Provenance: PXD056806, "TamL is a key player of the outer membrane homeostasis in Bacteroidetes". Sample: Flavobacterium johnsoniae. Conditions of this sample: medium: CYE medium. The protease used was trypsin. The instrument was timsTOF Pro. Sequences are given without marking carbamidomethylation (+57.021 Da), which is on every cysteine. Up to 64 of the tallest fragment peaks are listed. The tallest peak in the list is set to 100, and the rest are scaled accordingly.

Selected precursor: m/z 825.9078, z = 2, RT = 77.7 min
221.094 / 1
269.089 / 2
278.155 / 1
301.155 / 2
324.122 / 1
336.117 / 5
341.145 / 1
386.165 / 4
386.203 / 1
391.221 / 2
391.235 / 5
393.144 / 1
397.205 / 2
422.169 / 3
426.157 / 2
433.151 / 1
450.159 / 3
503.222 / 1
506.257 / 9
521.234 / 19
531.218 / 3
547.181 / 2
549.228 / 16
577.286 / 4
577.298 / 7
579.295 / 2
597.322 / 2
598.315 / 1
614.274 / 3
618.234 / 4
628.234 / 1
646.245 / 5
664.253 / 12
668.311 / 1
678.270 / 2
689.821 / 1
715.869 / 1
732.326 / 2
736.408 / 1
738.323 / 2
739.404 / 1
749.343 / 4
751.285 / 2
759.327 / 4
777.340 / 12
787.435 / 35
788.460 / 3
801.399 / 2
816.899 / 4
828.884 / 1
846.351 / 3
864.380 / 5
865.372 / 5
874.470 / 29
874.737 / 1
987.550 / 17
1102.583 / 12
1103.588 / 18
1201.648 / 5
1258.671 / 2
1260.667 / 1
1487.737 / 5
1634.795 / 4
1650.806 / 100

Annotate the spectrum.
278.155,y2 +MK
391.235,y3 +L
506.257,y4 +D
577.298,y5 +A
787.435,y7 +PI
874.470,y8 +S
987.550,y9 +L
1102.583,y10 +D
1201.648,y11 +V
1258.671,y12 +G
715.869,y14(2+) +DG
1487.737,y15 +G
221.094,b2 +YG
336.117,b3 +D
393.144,b4 +G
450.159,b5 +G
549.228,b6 +V
664.253,b7 +D
777.340,b8 +L
864.380,b9 +S
531.218,b6-H2O
646.245,b7-H2O
759.327,b8-H2O
846.351,b9-H2O
422.169,a5
521.234,a6
749.343,a8
816.899,precursor-H2O(2+)
1650.806,precursor
397.205,int(PIAD)

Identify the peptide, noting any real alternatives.
YGDGGVDLSPIADLMK (confidence 99%)